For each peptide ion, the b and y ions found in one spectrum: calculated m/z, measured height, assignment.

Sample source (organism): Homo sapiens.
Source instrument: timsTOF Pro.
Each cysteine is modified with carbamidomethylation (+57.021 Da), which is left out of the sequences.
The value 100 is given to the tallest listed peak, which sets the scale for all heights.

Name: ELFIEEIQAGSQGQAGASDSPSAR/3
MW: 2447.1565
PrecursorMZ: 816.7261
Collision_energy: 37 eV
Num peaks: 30
243.1339 40 b2
246.1561 46 y2
390.2024 35 b3
430.2408 41 y4
503.2864 22 b4
517.2729 77 y5
523.7467 39 y11++
552.2574 37 y12++
616.2867 63 y13++
632.2998 61 y6
632.3290 61 b5
659.8027 45 y14++
688.3135 14 y15++
719.3318 90 y7
723.8320 46 y16++
761.3716 34 b6
787.8613 67 y17++
790.3690 67 y8
847.3904 100 y9
874.4557 40 b7
918.4276 80 y10
973.4459 42 y20++
1002.5142 30 b8
1029.9879 46 y21++
1046.4861 41 y11
1073.5514 11 b9
1103.5076 10 y12
1103.5222 29 y22++
1130.5729 26 b10
1375.6196 33 y15

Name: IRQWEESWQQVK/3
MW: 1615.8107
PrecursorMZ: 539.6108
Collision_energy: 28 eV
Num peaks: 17
270.1924 52 b2
344.6925 41 y5++
374.2398 21 y3
388.2085 69 y6++
398.2510 56 b3
465.2274 45 b7++
502.2984 29 y4
584.3303 20 b4
686.3256 30 b10++
688.3777 100 y5
713.3729 53 b5
752.3706 35 y11++
775.4097 64 y6
842.4155 28 b6
904.4523 33 y7
929.4476 22 b7
1033.4949 12 y8

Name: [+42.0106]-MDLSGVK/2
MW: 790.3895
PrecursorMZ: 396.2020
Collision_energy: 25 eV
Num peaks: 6
246.1812 100 y2
289.0853 47 b2
303.2027 73 y3
390.2347 80 y4
503.3188 67 y5
618.3457 88 y6

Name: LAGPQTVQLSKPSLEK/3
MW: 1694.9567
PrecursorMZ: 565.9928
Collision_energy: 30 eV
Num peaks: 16
389.2395 59 y3
476.2715 100 y4
515.3006 31 y9++
568.3090 13 b6
573.3243 74 y5
615.3586 55 y11++
667.3774 39 b7
679.3879 55 y12++
701.4192 69 y6
727.9143 72 y13++
756.4250 49 y14++
788.4512 48 y7
791.9436 55 y15++
901.5353 40 y8
1029.5939 22 y9
1229.7100 31 y11

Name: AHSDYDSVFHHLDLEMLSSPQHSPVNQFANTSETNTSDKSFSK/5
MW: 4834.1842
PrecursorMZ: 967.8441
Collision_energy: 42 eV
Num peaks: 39
209.1033 76 b2
234.1448 49 y2
296.1353 49 b3
381.2133 100 y3
399.7032 63 y7++
468.2453 63 y4
557.7724 43 y10++
574.2256 73 b5
596.3402 69 y5
622.2937 69 y11++
648.7733 63 b11++
665.8097 63 y12++
689.2526 51 b6
705.3153 38 b12++
711.3672 27 y6
762.8287 75 b13++
773.3550 29 y14++
798.3992 39 y7
808.8735 60 y15++
819.3708 9 b14++
875.3530 38 b8
882.4078 73 y16++
883.8921 66 b15++
899.4469 37 y8
946.4371 59 y17++
949.4124 87 b16++
1005.9543 58 b17++
1013.4898 52 y9
1022.4214 23 b9
1092.9863 48 b19++
1101.5190 34 y20++
1114.5375 42 y10
1145.0352 45 y21++
1159.4803 27 b10
1205.5421 48 b21++
1243.5801 41 y11
1415.6481 51 b25++
1469.6943 39 y27++
1616.7399 36 y15

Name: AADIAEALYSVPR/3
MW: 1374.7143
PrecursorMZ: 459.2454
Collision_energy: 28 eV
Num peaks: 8
371.1925 62 b4
442.2296 85 b5
458.2722 100 y4
571.2722 58 b6
621.3355 67 y5
734.4196 95 y6
805.4567 10 y7
1005.5364 33 y9

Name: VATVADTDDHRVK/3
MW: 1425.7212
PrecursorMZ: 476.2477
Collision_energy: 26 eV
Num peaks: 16
270.1743 81 y4++
272.1605 38 b3
402.2823 46 y3
435.7250 35 y7++
493.2385 53 y8++
528.7571 17 y9++
539.3412 63 y4
578.2913 57 y10++
628.8151 100 y11++
654.3682 20 y5
664.3337 65 y12++
769.3951 45 y6
870.4428 14 y7
985.4697 16 y8
1056.5068 39 y9
1155.5753 9 y10

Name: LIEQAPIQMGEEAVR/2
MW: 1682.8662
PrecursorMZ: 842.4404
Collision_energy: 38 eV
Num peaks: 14
345.2245 33 y3
484.2766 54 b4
555.3137 100 b5
603.3097 29 y5
652.3665 16 b6
660.3311 53 y6
765.4505 29 b7
791.3716 28 y7
893.5091 47 b8
919.4302 31 y8
1129.5670 56 y10
1200.6041 41 y11
1328.6627 12 y12
1457.7053 27 y13

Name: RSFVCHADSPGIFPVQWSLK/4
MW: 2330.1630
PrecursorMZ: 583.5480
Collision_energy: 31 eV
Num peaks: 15
260.1969 29 y2
429.7056 42 b7++
487.2191 72 b8++
490.2773 49 b4
530.7351 35 b9++
533.3082 43 y4
607.7722 100 b11++
650.3079 40 b5
661.3668 51 y5
664.3142 54 b12++
760.4352 56 y6
787.3668 44 b6
857.4880 41 y7
921.4538 41 y16++
1060.4629 14 b9

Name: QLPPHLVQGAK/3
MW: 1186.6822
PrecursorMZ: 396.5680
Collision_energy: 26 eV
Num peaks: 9
275.1714 69 y3
403.2299 65 y4
425.2507 100 y8++
473.7771 78 y9++
502.2984 48 y5
573.3143 36 b5
615.3824 47 y6
752.4413 43 y7
849.4941 34 y8

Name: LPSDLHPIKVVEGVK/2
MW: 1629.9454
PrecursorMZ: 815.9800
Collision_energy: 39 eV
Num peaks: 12
413.2031 70 b4
432.2453 58 y4
526.2871 67 b5
531.3137 100 y5
630.3821 66 y6
663.3461 45 b6
758.4771 59 y7
760.3988 55 b7
871.5612 21 y8
873.4828 44 b8
968.6139 55 y9
1328.7573 36 b12